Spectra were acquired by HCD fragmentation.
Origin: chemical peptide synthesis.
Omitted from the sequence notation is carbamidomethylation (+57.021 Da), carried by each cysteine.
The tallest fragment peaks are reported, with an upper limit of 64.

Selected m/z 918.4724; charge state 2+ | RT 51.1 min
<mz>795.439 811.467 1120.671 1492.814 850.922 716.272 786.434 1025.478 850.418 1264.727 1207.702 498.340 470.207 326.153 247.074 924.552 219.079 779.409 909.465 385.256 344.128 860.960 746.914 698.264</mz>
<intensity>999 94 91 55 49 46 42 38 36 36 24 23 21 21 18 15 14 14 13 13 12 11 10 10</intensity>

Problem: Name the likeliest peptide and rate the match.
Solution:
#1 DMPPMGSPVIPTDLPLR (confidence 0.99)

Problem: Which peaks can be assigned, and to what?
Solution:
* 385.256 = y3
* 498.340 = y4
* 811.467 = y7
* 924.552 = y8
* 1120.671 = y10
* 1207.702 = y11
* 1264.727 = y12
* 1492.814 = y14
* 746.914 = y14^2
* 795.439 = y15^2
* 860.960 = y16^2
* 247.074 = b2
* 344.128 = b3
* 716.272 = b7
* 1025.478 = b10
* 786.434 = y15-H2O^2
* 698.264 = b7-H2O
* 219.079 = a2
* 909.465 = precursor-H2O^2
* 326.153 = int MPP
* 470.207 = int PPMGS

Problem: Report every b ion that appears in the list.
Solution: b2, b3, b7 and b10.

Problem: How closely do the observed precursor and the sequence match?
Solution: We calculate m/z 918.4733, so the error is -1.0 ppm.